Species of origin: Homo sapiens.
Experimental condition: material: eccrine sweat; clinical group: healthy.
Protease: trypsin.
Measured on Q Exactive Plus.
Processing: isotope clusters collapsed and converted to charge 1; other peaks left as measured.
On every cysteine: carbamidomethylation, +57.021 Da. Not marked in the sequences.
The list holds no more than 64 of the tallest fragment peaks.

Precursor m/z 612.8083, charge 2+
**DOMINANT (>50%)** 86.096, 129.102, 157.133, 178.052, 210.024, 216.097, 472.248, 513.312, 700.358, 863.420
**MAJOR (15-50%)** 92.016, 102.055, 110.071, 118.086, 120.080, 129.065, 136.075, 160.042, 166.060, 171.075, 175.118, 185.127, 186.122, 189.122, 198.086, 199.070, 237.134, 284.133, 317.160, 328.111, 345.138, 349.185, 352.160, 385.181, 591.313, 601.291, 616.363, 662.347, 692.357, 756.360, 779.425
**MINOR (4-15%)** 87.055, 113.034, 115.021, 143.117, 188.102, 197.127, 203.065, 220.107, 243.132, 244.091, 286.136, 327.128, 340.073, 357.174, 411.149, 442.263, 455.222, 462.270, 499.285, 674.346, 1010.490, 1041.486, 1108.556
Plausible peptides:
  TNETYGKLEAV (near certain)
Mods: none
Theoretical neutral mass: 1223.6034 Da
Precursor error: -1.1 ppm
Cleavages seen: 6 of 10
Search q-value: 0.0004
From protein: Cystatin-A (CSTA, P01040)
Location: 31-41
Observed mass: 1223.602 Da
Specificity: one end was not made by the enzyme
Order not fixed by the main ion series: T1-N2, G6-E9
Peaks accounted for: 118.09 (y_1+), 189.12 (y_2+), 616.36 (y_6+), 779.43 (y_7+), 216.10 (b_2+), 345.14 (b_3+), 198.09 (b_2-H2O+), 199.07 (b_2-NH3+), 327.13 (b_3-H2O+), 328.11 (b_3-NH3+), 188.10 (a_2+), 349.19 (internal YGK), 442.26 (internal KLEA), 462.27 (internal YGKL), 86.10 (immonium L/I), 87.06 (immonium N), 102.06 (immonium E), 136.08 (immonium Y)